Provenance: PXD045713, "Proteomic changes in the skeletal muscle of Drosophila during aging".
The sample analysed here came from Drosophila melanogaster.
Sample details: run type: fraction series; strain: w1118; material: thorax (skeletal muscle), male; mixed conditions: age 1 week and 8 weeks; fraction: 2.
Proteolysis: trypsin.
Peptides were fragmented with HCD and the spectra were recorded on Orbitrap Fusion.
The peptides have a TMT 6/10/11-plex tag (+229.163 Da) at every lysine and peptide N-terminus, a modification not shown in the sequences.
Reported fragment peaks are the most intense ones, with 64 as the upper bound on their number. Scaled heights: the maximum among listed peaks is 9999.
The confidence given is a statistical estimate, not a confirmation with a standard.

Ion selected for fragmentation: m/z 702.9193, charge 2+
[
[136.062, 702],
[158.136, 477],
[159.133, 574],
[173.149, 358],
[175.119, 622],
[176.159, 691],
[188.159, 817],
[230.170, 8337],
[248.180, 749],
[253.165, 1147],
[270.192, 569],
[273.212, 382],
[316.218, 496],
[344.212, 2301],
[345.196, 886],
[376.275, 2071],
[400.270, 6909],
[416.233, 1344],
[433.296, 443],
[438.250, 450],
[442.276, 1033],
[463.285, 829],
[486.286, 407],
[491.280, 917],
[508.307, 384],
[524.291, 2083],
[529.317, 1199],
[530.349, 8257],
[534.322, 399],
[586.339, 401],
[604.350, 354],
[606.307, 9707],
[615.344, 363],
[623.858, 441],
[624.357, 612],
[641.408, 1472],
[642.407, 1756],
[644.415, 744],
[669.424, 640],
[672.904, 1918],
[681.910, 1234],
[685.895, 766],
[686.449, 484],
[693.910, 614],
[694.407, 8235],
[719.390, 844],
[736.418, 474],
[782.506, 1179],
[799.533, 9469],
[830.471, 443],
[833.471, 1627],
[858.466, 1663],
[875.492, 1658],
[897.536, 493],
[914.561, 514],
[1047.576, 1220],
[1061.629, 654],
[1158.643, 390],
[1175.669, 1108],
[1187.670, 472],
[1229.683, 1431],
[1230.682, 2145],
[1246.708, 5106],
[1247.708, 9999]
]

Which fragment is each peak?
y1 (376.275) | y2 (433.296) | y3 (530.349) | y4 (686.449) | y5 (799.533) | y5 2+ (400.270) | y6 (914.561) | y7 (1061.629) | b1 (344.212) | b2 (491.280) | b3 (606.307) | b4 (719.390) | b5 (875.492) | b5 2+ (438.250) | y4-NH3 (669.424) | y5-NH3 (782.506) | y6-NH3 (897.536) | b5-NH3 (858.466) | a1 (316.218) | a2 (463.285) | precursor-H2O 2+ (693.910) | precursor-NH3 2+ (694.407) | int. LR (270.192) | cleaved tag (230.170)

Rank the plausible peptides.
NFDLRPGK (near certain)

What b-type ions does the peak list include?
b1, b2, b3, b4 and b5.

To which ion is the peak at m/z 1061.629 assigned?
The peak at m/z 1061.629 comes from y7, that is, the last 7 residues (FDLRPGK), charge 1+.